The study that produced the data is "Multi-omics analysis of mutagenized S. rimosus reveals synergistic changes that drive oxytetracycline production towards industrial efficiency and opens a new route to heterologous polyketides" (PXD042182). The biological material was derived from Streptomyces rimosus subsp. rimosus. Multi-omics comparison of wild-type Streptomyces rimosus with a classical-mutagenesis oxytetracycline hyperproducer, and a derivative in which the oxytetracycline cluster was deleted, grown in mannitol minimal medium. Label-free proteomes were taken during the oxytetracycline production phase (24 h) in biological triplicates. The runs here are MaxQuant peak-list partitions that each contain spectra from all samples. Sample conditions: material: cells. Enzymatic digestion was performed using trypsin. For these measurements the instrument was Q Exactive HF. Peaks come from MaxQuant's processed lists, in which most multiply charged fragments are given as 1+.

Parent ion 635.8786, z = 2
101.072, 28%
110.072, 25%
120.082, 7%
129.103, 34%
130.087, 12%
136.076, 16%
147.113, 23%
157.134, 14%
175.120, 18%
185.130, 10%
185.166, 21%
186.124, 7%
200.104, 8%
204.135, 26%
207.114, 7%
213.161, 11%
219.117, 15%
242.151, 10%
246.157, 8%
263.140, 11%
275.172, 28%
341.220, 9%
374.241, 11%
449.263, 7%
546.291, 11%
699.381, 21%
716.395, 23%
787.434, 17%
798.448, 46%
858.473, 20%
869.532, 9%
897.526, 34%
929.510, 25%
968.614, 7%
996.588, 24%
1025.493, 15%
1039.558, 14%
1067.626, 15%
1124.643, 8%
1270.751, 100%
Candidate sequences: {"TRDVLNVVVAGK": 0.99}
Formula: C55H99N17O17; Mass error: +1.7 ppm; Matched intensity: 52%; Bond coverage: 6 of 11; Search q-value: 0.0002; Protein: Probable phosphoketolase (xfp, A0ABY3YVD1); Position in protein: 574-585
Matched peaks:
precursor 1270.751
b7 798.448
y1-H2O 129.103
b8 897.526
y3 275.172
y2 204.135
b9 996.588
y1 147.113
b6 699.381
b10 1067.626
y1-NH3 130.087
y4 374.241
b11 1124.643
b8^2 449.263
y2-H2O 186.124